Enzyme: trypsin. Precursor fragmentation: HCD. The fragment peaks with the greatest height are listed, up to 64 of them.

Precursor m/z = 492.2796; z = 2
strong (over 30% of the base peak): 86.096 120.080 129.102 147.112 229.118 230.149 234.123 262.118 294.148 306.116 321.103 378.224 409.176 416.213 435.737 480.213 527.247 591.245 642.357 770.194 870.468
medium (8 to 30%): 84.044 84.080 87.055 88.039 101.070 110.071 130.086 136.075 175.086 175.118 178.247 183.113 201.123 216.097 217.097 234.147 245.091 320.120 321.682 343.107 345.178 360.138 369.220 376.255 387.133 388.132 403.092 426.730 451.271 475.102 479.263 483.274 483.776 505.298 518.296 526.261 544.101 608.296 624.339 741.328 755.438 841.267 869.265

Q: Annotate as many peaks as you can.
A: 147.112 [y1] | 376.255 [y3] | 505.298 [y4] | 642.357 [y5] | 321.682 [y5(2+)] | 755.438 [y6] | 378.224 [y6(2+)] | 870.468 [y7] | 435.737 [y7(2+)] | 229.118 [b2] | 479.263 [b4] | 129.102 [y1-H2O] | 130.086 [y1-NH3] | 624.339 [y5-H2O] | 369.220 [y6-H2O(2+)] | 426.730 [y7-H2O(2+)] | 201.123 [a2] | 483.274 [precursor-H2O(2+)] | 84.044 [Imm-E-H2O] | 84.080 [Imm-K-NH3] | 86.096 [Imm-L/I] | 88.039 [Imm-D] | 110.071 [Imm-H]

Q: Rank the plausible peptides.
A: IDIHETKK, 0.99

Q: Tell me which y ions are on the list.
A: y1, y3, y4, y5, y6 and y7.

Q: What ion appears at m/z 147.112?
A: Identity of m/z 147.112: y1 - the last residue (K), charge 1+.

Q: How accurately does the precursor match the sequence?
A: Referenced to the computed m/z of 492.2796, the error is -0.1 ppm.